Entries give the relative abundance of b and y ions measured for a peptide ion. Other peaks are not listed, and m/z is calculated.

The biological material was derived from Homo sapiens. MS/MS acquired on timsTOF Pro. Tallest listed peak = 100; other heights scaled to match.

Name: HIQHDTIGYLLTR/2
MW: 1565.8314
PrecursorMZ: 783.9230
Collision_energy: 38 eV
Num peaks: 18
251.150 49 b2
379.209 85 b3
389.251 23 y3
502.335 22 y4
516.268 45 b4
631.295 100 b5
665.398 5 y5
722.420 57 y6
732.342 16 b6
835.504 34 y7
845.426 15 b7
936.551 30 y8
1051.578 16 y9
1065.511 33 b9
1188.637 32 y10
1316.696 32 y11
1392.727 5 b12
1429.780 13 y12

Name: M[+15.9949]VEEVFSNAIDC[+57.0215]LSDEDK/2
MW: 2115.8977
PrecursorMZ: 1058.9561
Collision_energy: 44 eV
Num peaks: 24
247.111 50 b2
262.140 40 y2
376.154 77 b3
391.182 8 y3
505.196 73 b4
506.209 50 y4
593.241 46 y5
604.265 100 b5
706.325 29 y6
751.333 75 b6
838.365 23 b7
866.356 28 y7
952.408 7 b8
981.383 76 y8
1023.445 25 b9
1094.467 53 y9
1136.529 33 b10
1165.504 16 y10
1251.556 13 b11
1279.547 16 y11
1366.579 14 y12
1411.587 6 b12
1513.647 6 y13
1612.716 34 y14

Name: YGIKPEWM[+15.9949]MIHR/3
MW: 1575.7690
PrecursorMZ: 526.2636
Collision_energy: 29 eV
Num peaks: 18
312.178 79 y2
334.176 50 b3
352.173 89 y5^2
425.262 69 y3
437.727 77 b7^2
445.212 93 y6^2
556.302 100 y4
558.260 59 y8^2
559.324 48 b5
622.307 69 y9^2
688.366 22 b6
703.338 55 y5
707.360 96 y11^2
874.446 81 b7
889.417 34 y6
1018.460 39 y7
1021.481 27 b8
1115.512 28 y8

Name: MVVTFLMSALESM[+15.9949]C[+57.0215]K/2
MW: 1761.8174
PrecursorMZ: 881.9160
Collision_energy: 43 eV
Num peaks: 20
231.116 54 b2
307.143 38 y2
330.185 100 b3
431.232 82 b4
454.179 42 y3
541.211 54 y4
578.301 81 b5
670.253 61 y5
691.385 24 b6
783.338 25 y6
822.425 12 b7
854.375 45 y7
909.457 20 b8
941.407 97 y8
1072.447 46 y9
1185.531 50 y10
1222.621 44 b11
1332.600 33 y11
1433.647 14 y12
1532.716 24 y13

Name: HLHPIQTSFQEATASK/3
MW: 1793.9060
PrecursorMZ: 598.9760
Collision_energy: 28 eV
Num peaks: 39
234.145 15 y2
243.135 16 b4^2
251.150 36 b2
299.677 20 b5^2
305.182 8 y3
363.706 51 b6^2
367.688 5 y7^2
388.209 100 b3
406.230 61 y4
414.230 23 b7^2
441.222 35 y8^2
457.746 35 b8^2
477.267 32 y5
484.738 5 y9^2
485.262 10 b4
531.280 31 b9^2
535.262 18 y10^2
595.309 20 b10^2
598.346 79 b5
599.291 15 y11^2
606.309 57 y6
655.833 8 y12^2
659.831 21 b11^2
695.349 14 b12^2
704.359 13 y13^2
726.405 18 b6
734.368 83 y7
745.873 12 b13^2
772.889 14 y14^2
781.392 9 b14^2
827.452 21 b7
829.431 8 y15^2
881.436 54 y8
914.484 9 b8
968.468 33 y9
1061.553 12 b9
1069.516 33 y10
1197.575 9 y11
1310.659 8 y12

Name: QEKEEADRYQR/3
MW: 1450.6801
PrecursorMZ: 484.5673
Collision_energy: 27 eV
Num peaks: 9
303.178 27 y2
404.707 71 y6^2
466.241 55 y3
469.228 100 y7^2
533.749 78 y8^2
597.797 92 y9^2
622.342 84 y4
644.289 57 b5
662.318 100 y10^2

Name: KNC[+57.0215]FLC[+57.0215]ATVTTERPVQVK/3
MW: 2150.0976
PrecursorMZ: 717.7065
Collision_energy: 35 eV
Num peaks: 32
246.181 47 y2
374.240 62 y3
412.183 56 b6^2
447.702 57 b7^2
529.304 25 y9^2
550.244 48 b4
578.838 100 y10^2
598.284 47 b10^2
629.362 52 y11^2
663.328 23 b5
664.880 56 y12^2
726.462 71 y6
744.896 70 y13^2
801.438 52 y14^2
823.359 23 b6
855.505 12 y7
874.972 54 y15^2
889.440 60 b15^2
894.396 33 b7
953.469 45 b16^2
954.987 38 y16^2
956.552 45 y8
995.444 46 b8
1003.003 39 b17^2
1012.009 20 y17^2
1057.600 11 y9
1094.512 24 b9
1156.668 81 y10
1195.560 48 b10
1257.716 37 y11
1328.753 20 y12
1488.784 59 y13

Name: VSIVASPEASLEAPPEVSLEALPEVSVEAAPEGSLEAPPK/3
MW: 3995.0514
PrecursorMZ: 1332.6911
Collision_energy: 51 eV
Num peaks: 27
341.218 91 y3
399.260 65 b4
412.255 92 y4
470.297 100 b5
557.329 53 b6
654.382 92 y6
783.425 31 b8
798.436 67 y8
854.462 15 b9
903.960 53 y18^2
927.478 28 y9
941.494 49 b10
960.502 76 y19^2
996.020 77 y20^2
1024.531 83 y10
1054.578 45 b11
1060.542 39 y21^2
1095.568 63 y11
1160.600 67 y23^2
1166.605 76 y12
1183.620 56 b12
1254.658 59 b13
1295.648 51 y13
1371.708 32 y27^2
1394.716 33 y14
1448.763 41 b15
1481.748 33 y15

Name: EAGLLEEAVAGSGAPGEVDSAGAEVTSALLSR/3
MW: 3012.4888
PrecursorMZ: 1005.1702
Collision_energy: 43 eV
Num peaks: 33
262.151 100 y2
371.193 20 b4
375.235 66 y3
484.277 20 b5
488.319 62 y4
559.356 23 y5
587.825 25 y12^2
613.319 33 b6
631.341 46 y13^2
646.388 36 y6
738.389 34 y15^2
742.362 34 b7
747.436 77 y7
813.399 25 b8
846.504 52 y8
879.947 100 y18^2
912.467 36 b9
943.976 30 y20^2
975.547 34 y9
983.504 9 b10
987.492 46 y21^2
1016.003 41 y22^2
1040.526 29 b11
1046.584 20 y10
1051.522 38 y23^2
1103.605 26 y11
1127.558 21 b12
1174.643 35 y12
1255.616 42 b14
1261.675 17 y13
1378.701 62 y29^2
1475.770 19 y15
1538.733 22 b17

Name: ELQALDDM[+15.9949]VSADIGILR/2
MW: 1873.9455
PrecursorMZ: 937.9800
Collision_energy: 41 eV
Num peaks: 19
243.134 77 b2
288.203 75 y2
371.193 80 b3
401.287 75 y3
442.230 81 b4
458.309 65 y4
555.314 83 b5
571.393 31 y5
670.341 57 b6
686.420 45 y6
757.457 68 y7
785.368 100 b7
844.489 39 y8
932.403 15 b8
943.557 67 y9
1031.471 75 b9
1205.620 29 y11
1320.646 15 y12
1433.730 15 y13

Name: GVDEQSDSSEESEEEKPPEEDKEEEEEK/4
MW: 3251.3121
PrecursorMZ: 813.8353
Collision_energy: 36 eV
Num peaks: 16
272.124 64 b3
401.167 63 b4
529.225 54 b5
616.257 25 b6
663.283 30 y5
695.796 58 y11^2
744.323 100 y12^2
792.326 25 y6
937.413 75 y15^2
1001.934 74 y16^2
1045.450 39 y17^2
1109.972 42 y18^2
1174.493 13 y19^2
1261.525 30 y21^2
1362.554 13 y23^2
1390.586 64 y11